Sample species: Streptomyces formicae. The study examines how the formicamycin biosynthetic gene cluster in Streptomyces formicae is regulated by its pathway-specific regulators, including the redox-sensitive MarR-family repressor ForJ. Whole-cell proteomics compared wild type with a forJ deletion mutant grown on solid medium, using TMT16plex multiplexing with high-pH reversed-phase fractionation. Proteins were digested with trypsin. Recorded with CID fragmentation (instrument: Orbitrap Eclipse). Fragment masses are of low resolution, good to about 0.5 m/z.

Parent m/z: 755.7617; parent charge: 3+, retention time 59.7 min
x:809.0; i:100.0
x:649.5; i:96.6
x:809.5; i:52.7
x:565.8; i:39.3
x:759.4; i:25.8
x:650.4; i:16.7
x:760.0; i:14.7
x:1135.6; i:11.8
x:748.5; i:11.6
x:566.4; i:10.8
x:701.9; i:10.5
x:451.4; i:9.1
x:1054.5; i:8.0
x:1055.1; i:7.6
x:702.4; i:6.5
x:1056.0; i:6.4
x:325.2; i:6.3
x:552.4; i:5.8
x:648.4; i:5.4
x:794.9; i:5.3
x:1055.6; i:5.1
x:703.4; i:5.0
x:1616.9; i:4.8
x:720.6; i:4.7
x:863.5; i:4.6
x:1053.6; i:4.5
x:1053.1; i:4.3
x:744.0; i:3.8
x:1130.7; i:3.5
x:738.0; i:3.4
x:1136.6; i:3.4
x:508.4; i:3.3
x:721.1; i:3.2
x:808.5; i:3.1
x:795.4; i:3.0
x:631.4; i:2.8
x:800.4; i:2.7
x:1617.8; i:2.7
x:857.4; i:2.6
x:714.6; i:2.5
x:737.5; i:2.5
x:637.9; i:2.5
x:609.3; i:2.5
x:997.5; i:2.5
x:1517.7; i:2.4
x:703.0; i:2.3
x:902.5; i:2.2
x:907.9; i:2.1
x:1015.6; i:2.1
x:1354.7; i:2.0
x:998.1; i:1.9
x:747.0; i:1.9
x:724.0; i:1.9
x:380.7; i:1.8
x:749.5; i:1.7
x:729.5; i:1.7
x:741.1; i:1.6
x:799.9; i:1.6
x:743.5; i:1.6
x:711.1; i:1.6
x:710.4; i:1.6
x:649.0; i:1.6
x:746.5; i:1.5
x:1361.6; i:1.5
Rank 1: (tmtpro)-ARVEAALDSGQDVPTK(tmtpro)
Confidence in the match: 99%
Chemical formula: C85[13C]14H167N23[15N]4O32
Precursor mass error: +0.5 ppm
Explained intensity: 65%
Bonds covered: 10 of 15
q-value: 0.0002
Species: Streptomyces formicae
Measured neutral mass: 2264.263 Da
Annotated peaks:
ion	m/z
y(1)	451.4
y(2)	552.4
y(3)	649.5
y(3)++	325.2
y(4)	748.5
y(5)	863.5
y(8)	1135.6
b(6)	902.5
b(7)	1015.6
b(7)++	508.4
b(8)	1130.7
b(8)++	565.8
b(9)++	609.3
b(10)++	637.9
b(11)++	701.9
b(12)	1517.7
b(12)++	759.4
b(13)	1616.9
b(13)++	809.0
b(14)++	857.4
b(15)++	907.9
y(3) isotope	650.4
y(4) isotope	749.5
y(8) isotope	1136.6